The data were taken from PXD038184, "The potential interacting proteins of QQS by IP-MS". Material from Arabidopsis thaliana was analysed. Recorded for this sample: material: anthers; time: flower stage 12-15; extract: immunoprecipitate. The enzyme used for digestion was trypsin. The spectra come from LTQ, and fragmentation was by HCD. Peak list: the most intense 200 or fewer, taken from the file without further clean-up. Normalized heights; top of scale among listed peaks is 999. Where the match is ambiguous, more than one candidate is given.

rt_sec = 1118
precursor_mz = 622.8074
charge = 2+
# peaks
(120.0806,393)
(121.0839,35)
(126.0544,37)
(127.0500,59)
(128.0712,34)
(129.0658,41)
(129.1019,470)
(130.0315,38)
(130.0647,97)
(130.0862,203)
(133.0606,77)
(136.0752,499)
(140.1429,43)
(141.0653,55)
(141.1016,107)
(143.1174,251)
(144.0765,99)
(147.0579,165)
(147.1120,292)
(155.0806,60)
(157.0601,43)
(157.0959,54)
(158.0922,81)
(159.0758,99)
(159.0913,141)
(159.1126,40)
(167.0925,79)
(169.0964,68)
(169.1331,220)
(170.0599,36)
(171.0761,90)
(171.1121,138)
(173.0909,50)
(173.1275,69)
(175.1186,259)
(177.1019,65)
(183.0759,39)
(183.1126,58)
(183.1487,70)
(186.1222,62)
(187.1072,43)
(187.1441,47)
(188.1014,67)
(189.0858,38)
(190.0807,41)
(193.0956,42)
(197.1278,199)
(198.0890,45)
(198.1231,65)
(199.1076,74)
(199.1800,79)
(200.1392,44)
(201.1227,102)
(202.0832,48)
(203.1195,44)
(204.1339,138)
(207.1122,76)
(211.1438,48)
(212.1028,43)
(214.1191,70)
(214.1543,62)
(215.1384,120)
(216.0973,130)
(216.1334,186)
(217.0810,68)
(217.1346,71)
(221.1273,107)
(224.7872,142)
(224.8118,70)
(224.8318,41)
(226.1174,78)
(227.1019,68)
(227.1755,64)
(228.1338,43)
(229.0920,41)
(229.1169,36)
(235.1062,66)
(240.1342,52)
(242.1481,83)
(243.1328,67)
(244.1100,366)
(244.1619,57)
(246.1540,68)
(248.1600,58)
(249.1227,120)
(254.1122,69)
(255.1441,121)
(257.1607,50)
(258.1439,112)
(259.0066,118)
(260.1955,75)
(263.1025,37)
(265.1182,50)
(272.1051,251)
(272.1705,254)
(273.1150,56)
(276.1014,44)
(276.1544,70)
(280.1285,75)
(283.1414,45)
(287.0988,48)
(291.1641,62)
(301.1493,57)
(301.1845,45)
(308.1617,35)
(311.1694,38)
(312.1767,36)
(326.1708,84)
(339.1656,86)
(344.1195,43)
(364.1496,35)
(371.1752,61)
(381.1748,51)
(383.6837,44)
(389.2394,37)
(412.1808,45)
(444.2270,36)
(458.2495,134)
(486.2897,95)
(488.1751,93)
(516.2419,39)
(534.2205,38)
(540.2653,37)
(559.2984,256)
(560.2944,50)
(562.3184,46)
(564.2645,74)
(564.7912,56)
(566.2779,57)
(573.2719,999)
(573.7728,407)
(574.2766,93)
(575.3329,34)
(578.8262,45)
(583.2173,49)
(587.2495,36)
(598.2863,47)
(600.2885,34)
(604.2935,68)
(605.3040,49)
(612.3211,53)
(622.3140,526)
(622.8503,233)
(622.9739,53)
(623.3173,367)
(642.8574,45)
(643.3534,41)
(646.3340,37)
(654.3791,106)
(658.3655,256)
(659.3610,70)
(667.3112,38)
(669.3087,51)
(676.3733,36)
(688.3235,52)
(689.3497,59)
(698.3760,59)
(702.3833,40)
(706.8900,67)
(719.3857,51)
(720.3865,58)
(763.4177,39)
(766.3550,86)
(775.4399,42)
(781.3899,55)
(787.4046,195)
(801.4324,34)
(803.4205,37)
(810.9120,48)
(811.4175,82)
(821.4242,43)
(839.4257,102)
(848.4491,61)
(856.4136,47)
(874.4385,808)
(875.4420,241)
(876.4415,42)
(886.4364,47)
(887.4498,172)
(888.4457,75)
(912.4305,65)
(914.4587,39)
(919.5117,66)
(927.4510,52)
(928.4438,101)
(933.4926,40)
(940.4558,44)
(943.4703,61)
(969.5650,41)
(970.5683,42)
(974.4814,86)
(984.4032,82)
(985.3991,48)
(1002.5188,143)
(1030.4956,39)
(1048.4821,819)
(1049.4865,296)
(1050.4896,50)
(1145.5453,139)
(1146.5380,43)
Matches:
1. VPC(+71.04)SEVTWPR - 0.90
Modified residues: propionamide on C3; Theoretical neutral mass: 1243.6019 Da; Error: -1.4 ppm; Explained intensity: 30%; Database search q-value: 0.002
Labelled peaks: y1 at 175.12 | y2 at 272.17 | y3 at 458.25 | y4 at 559.30 | y5 at 658.37 | y6 at 787.40 | y7 at 874.44 | y8 at 1048.48 | y9 at 1145.55 | y9^2 at 573.27 | b2 at 197.13 | b3 at 371.18 | b5 at 587.25 | y1-NH3 at 158.09 | y2-NH3 at 255.14 | y9-H2O^2 at 564.26 | a2 at 169.13 | internal EVTW at 516.24 | immonium W at 159.09 | y9^2+i at 573.77 | y9^2+2i at 574.28 | y7+i at 875.44 | y7+2i at 876.44 | y8+i at 1049.49 | y8+2i at 1050.49